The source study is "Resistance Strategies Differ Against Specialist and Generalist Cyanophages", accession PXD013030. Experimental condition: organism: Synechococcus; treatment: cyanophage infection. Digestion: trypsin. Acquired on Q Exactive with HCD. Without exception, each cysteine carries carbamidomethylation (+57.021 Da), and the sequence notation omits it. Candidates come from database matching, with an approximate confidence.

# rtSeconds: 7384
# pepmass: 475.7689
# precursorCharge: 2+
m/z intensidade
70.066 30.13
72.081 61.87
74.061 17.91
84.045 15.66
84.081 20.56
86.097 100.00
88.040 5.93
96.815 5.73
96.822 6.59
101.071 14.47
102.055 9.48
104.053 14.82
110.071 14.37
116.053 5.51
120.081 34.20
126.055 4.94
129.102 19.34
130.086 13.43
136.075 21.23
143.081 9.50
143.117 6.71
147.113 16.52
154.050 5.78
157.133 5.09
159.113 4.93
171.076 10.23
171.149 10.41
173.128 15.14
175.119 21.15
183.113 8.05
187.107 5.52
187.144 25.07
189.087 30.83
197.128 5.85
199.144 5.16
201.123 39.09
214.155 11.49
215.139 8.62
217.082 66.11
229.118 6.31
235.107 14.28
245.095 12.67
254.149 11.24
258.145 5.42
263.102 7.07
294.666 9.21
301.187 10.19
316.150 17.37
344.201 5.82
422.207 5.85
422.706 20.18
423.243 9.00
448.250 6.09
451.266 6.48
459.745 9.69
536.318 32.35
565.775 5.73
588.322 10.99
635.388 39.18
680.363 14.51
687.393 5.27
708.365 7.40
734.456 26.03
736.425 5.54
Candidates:
1. SEVVLTFR (confidence 0.98)
Chemical formula: C43H71N11O13
Calculated mass: 949.5233 Da
Error: -0.0 ppm
Explained intensity: 56%
Bonds covered: 4 of 7
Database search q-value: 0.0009
Neutral mass: 949.523 Da
Termini: one end was not made by the enzyme
Order taken from the database: S1-E2, L5-F7
Peak annotations: 175.119 (y1) | 536.318 (y4) | 635.388 (y5) | 734.456 (y6) | 217.082 (b2) | 316.150 (b3) | 189.087 (a2) | 171.149 (int. VV-28) | 187.144 (int. LT-28) | 197.128 (int. LT-18) | 199.144 (int. VV) | 201.123 (int. EV-28) | 215.139 (int. LT) | 229.118 (int. EV) | 72.081 (V immonium) | 74.061 (T immonium) | 84.045 (E-18 immonium) | 86.097 (L/I immonium) | 102.055 (E immonium) | 120.081 (F immonium)